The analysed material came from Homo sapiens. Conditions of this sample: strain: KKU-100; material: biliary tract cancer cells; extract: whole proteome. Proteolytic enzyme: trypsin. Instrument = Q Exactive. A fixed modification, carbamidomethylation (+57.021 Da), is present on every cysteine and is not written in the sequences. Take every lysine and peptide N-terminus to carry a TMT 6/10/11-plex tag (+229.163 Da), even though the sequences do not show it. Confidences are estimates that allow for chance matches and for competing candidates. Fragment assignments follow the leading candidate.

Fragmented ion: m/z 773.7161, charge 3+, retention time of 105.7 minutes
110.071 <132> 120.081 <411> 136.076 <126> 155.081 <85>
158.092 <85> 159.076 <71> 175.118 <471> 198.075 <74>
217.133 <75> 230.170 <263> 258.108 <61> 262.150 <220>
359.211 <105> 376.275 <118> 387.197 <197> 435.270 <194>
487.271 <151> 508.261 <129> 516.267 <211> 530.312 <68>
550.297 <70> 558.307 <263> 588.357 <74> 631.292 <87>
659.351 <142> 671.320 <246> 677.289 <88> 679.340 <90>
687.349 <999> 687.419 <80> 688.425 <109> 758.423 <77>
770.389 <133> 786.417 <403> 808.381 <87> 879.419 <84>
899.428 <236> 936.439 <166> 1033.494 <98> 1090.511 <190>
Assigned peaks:
  175.118 y1 +R
  435.270 y3 +FL
  550.297 y4 +D
  679.340 y5 +E
  808.381 y6 +E
  879.419 y7 +A
  936.439 y8 +G
  1033.494 y9 +P
  1090.511 y10 +G
  359.211 b1 +E
  487.271 b3 +AG
  558.307 b4 +A
  687.349 b5 +E
  786.417 b6 +V
  158.092 y1-NH3
  530.312 a4
  659.351 a5
  758.423 a6
  155.081 int(GP)
  159.076 int(SA)
  258.108 int(GAE)
  120.081 immonium F
  230.170 intact tag
Top hit: EAGAEVLSAGDGPGAEEDFLR
Match confidence: near certain, 99%
Other possibilities: nothing close
Molecular formula: C96[13C]4H156N25[15N]O37
Error: +1.5 ppm
Share of listed intensity explained: 67%
Source protein: Protein FAM98C (FAM98C, Q17RN3)
Protein positions: 61-81
Species: Homo sapiens
Residues the ladder does not order: A2-G3, L7-D11, F19-L20